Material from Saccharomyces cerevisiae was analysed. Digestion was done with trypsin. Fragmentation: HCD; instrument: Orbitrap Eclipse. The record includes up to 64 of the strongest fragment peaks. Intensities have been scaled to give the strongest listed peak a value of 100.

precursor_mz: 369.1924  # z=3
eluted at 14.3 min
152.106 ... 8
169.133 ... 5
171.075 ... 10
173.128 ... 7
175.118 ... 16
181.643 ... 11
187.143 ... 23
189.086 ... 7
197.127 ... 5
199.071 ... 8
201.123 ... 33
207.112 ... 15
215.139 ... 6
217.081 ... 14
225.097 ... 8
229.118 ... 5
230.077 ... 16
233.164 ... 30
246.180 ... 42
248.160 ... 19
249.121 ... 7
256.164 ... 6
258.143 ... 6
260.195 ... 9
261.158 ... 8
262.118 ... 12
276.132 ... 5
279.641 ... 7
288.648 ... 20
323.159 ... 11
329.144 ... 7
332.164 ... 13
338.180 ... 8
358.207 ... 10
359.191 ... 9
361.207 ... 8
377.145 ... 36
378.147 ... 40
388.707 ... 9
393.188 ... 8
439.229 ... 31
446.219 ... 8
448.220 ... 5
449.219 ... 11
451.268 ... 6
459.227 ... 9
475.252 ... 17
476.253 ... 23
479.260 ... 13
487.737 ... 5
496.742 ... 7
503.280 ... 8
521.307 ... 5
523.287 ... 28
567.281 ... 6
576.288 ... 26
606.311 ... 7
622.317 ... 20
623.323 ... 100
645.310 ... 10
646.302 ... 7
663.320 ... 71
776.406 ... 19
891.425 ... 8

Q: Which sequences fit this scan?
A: LTDISHTYR
Estimated confidence: confident, 99%

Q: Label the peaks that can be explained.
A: 175.118 [y(1)], 187.143 [a(2)], 197.127 [b(2)-H2O], 215.139 [b(2)], 279.641 [y(4)-H2O++], 288.648 [y(4)++], 323.159 [y(5)-H2O++], 332.164 [y(5)++], 338.180 [y(2)], 388.707 [y(6)++], 439.229 [y(3)], 446.219 [y(7)++], 487.737 [y(8)-H2O++], 496.742 [y(8)++], 576.288 [y(4)], 645.310 [y(5)-H2O], 663.320 [y(5)], 776.406 [y(6)], 891.425 [y(7)]

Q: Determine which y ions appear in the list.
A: y1, y2, y3, y4, y5, y6, y7 and y8.

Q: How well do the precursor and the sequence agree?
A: Calc. m/z 369.1927, error -0.9 ppm.